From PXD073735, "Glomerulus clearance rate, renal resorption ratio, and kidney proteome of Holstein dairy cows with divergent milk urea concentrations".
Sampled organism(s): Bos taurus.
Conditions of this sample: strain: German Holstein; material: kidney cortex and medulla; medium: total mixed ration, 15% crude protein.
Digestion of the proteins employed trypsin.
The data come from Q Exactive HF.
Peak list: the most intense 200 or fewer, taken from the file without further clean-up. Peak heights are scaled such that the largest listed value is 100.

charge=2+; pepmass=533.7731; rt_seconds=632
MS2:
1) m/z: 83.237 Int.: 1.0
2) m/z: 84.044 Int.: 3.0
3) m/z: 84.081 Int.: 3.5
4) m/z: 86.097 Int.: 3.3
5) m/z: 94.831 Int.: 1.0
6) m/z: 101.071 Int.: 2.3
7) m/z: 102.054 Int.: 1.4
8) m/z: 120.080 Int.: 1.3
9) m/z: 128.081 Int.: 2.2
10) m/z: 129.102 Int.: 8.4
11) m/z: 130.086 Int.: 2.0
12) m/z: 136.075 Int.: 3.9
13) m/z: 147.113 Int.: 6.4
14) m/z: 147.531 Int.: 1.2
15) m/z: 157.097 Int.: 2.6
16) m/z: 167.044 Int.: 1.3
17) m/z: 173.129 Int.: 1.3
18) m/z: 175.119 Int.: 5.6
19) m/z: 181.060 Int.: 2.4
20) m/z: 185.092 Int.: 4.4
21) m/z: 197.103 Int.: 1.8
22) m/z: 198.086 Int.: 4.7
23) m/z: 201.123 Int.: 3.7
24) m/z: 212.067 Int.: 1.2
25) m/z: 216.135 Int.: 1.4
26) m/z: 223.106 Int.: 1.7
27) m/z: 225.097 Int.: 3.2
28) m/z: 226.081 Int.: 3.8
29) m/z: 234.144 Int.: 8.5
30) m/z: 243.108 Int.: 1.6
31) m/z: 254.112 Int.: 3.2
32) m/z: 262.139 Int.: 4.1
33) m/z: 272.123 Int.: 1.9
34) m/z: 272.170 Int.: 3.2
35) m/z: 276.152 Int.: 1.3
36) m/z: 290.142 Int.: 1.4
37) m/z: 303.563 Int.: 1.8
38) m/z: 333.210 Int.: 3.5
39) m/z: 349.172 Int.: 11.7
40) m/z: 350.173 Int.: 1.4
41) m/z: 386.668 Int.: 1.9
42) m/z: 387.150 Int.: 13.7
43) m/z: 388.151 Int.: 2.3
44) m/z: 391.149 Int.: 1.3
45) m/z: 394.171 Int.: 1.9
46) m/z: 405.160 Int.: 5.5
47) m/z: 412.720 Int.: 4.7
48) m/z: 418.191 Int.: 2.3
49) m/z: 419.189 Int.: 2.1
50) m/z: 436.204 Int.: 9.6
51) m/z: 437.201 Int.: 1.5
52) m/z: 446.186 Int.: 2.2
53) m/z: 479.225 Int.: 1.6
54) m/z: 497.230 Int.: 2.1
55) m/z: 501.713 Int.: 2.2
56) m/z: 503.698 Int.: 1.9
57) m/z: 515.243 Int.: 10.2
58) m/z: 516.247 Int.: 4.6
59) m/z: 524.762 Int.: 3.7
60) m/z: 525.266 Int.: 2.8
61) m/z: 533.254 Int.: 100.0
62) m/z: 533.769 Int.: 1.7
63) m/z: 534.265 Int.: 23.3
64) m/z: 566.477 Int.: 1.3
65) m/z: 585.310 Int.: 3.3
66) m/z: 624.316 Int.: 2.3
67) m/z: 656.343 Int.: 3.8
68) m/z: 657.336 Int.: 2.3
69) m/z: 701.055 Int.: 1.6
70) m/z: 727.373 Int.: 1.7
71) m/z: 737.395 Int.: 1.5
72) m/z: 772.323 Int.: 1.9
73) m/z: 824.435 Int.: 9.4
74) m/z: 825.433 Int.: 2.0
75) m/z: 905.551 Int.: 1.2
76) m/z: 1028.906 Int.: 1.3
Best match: QNPAAQNAPR
Match confidence: 99%
Modified residues: none; Formula: C43H71N17O15; Calculated monoisotopic mass: 1065.5316 Da; Matched intensity: 16%; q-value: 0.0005; Protein: Unconventional myosin-XVIIIa (MYO18A, A0AAA9S813); Organism: Bos taurus
Annotation: 84.04 imm. Q-NH3, 101.07 a1, 175.12 y1, 225.10 b2-H2O, 226.08 b2-NH3, 243.11 b2, 272.17 y2, 394.17 b4-NH3, 412.72 y8++, 524.76 precursor-H2O++, 525.27 precursor-H2O++ M+1, 533.77 precursor++, 585.31 y5, 656.34 y6, 727.37 y7, 824.44 y8, 825.43 y8 M+1